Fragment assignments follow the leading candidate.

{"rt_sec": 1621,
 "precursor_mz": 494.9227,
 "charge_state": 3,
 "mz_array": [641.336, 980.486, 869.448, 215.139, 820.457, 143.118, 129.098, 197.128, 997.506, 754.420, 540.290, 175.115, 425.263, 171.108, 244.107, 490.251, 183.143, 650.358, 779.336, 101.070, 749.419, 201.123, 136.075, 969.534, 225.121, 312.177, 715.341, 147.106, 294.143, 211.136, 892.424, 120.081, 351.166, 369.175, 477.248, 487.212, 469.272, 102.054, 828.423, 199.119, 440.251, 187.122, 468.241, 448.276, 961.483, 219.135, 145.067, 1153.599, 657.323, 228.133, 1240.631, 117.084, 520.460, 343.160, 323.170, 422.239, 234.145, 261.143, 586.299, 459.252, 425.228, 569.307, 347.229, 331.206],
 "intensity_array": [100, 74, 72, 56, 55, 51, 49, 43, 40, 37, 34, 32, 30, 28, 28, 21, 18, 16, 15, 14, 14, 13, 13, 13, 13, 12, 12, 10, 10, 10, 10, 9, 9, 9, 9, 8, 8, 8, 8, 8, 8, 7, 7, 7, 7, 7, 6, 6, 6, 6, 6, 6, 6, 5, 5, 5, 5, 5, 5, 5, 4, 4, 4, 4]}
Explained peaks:
312.177,y2 +HR
425.263,y3 +L
540.290,y4 +D
641.336,y5 +T
754.420,y6 +I
869.448,y7 +D
997.506,y8 +Q
1153.599,y10 +GV
1240.631,y11 +S
980.486,y8-NH3
490.251,y8-H2O²⁺
225.121,b2-H2O
369.175,b4-H2O
468.241,b5-H2O
102.054,a1
215.139,a2
201.123,internal LS
228.133,internal VQ
343.160,internal VQD
101.070,Q immonium
ID: ELSGVQDITDLHR
Reliability: secure, 99%
Formula: C62H103N19O23 | Mass error: -0.8 ppm | Bonds covered: 9 of 12 | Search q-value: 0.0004 | Order taken from the database: E1-L2, G4-V5, H12-R13

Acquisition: Protease: trypsin.